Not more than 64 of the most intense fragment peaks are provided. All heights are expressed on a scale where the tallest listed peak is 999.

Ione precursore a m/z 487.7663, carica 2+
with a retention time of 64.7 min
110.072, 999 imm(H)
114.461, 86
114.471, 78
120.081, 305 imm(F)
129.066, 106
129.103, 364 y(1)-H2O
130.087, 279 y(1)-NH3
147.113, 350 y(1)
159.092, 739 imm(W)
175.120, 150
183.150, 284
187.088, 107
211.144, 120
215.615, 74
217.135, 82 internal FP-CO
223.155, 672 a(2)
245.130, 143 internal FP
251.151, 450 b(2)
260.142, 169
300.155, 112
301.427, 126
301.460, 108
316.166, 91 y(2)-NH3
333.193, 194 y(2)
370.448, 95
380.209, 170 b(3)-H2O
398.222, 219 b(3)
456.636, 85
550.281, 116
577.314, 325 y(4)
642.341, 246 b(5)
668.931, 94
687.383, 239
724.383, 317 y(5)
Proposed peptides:
  HIFPFWK (prob. 0.90)
Modified residues: none | Elemental formula: C52H67N11O8 | Matched intensity: 73% | Cleavages seen: 4 of 6 | Protein: Sterol 26-hydroxylase, mitochondrial (cyp27a2, A0AC58JTG1) | Protein positions: 310-316 | Protein's organism: Danio rerio | Measured neutral mass: 973.518 Da | Stretches of unproven order: H1-I2, P4-F5

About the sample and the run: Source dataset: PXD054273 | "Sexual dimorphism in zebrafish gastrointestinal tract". The sample analysed here came from Danio rerio. Conditions of this sample: material: gastrointestinal tract. The peptides come from proteins digested with trypsin. Fragmentation was carried out by HCD, with Q Exactive HF as the instrument.